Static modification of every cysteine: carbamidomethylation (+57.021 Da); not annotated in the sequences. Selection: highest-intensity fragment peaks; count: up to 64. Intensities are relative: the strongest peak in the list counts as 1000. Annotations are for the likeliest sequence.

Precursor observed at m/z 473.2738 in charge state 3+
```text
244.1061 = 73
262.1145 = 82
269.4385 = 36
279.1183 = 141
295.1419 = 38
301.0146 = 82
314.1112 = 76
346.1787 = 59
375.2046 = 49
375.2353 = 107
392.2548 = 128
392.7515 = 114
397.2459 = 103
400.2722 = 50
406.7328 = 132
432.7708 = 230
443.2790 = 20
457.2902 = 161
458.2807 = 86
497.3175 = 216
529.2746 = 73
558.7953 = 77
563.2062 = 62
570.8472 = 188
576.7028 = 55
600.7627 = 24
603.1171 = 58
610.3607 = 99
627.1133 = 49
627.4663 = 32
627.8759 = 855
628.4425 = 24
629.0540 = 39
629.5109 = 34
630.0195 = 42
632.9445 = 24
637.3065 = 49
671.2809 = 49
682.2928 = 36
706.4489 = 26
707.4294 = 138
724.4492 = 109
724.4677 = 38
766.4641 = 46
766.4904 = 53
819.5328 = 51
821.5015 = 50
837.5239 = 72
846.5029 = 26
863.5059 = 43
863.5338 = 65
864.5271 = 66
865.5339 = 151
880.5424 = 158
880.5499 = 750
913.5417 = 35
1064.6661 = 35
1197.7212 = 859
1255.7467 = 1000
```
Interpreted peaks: 375.2046 [int GGFL], 392.2548 [y7 2+], 457.2902 [y4], 497.3175 [y9 2+], 570.8472 [y10 2+], 627.8759 [y12 2+], 766.4641 [y7-NH3], 863.5338 [y8-NH3], 880.5499 [y8], 1197.7212 [y11]
Proposed sequence: YGGFLPGIRPGKR
Confidence in the match: secure, 99%
Close rivals: n/a
Calculated monoisotopic mass: 1416.7990 Da
Precursor mass error: +0.4 ppm
Bond coverage: 7 of 12
Protein match: Protein translocase subunit SecY (secY, A0A0H3C710)
Precursor neutral mass: 1416.800 Da
Order taken from the database: G7-R9, P10-R13

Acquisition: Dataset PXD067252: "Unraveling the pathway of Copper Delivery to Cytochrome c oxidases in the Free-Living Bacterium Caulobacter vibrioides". Sample organism: Caulobacter vibrioides NA1000. Sample conditions: strain: NA1000; material: whole cells. Digest: trypsin. The peptides were measured on timsTOF Pro.